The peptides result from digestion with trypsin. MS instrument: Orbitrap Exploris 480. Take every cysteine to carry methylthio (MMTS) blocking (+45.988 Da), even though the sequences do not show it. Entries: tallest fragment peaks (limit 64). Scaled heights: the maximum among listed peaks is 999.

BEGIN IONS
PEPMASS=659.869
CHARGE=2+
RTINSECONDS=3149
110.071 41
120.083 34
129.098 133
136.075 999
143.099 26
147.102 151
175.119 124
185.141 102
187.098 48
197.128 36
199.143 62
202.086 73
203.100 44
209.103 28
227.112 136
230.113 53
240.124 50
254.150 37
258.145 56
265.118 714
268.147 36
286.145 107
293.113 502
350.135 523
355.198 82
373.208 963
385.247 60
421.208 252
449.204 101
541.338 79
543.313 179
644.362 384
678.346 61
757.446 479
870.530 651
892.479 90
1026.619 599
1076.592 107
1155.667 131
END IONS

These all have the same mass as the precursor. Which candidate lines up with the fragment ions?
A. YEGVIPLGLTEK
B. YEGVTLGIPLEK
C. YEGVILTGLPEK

Answer: C
Matched ions (b and y): 7 for A, 7 for B and 10 for C.

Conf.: 99%
Peak annotations:
ion	m/z
Imm-Y	136.075
y2-H2O	258.145
a2	265.118
b2	293.113
b3	350.135
y3-H2O	355.198
y3	373.208
int. ILTG	385.247
a4	421.208
b4	449.204
y5	543.313
y6	644.362
y7	757.446
y8	870.530
y10	1026.619
y11	1155.667